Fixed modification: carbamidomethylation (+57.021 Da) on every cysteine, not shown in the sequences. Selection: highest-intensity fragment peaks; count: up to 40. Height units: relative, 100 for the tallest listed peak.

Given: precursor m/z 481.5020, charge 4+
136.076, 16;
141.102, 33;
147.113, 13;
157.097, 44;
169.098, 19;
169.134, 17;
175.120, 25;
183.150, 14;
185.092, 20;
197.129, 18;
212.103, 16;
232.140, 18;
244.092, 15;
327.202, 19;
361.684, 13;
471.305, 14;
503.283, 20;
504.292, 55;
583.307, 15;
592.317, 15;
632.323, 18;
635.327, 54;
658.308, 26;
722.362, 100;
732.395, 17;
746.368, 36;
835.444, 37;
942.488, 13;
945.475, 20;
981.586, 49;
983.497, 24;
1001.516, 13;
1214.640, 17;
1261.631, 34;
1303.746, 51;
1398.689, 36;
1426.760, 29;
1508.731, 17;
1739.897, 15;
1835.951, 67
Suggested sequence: SPLVQHGGPSQLSMSNKR
P(correct): 99%
Also possible: none
Molecular formula: C80H135N27O26S
Calculated mass: 1921.9792 Da
Error: -0.2 ppm
Backbone bonds with an ion: 9 of 17
From protein: Mini-chromosome maintenance complex-binding protein (NEMVEDRAFT_v1g160748, A7RN02)
Taxon: Nematostella vectensis
Observed mass: 1921.979 Da
Residues the ladder does not order: L3-Q5, G7-Q11, S15-K17
Fragment ions:
ion	m/z
y1	175.120
y4	504.292
y5	635.327
y6	722.362
y6++	361.684
y7	835.444
y12	1261.631
y13	1398.689
y17	1835.951
b2	185.092
y14-H2O	1508.731
b10-H2O	942.488
b12-H2O++	592.317
a2	157.097
int(GGP)	212.103

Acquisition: Organism: Nematostella vectensis. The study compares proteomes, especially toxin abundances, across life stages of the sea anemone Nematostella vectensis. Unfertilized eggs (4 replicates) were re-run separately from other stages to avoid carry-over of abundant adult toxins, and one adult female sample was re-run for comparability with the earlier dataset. Proteolysis was carried out with trypsin. Data acquired on Q Exactive. The software merged each recognised isotope cluster into one peak at charge 1.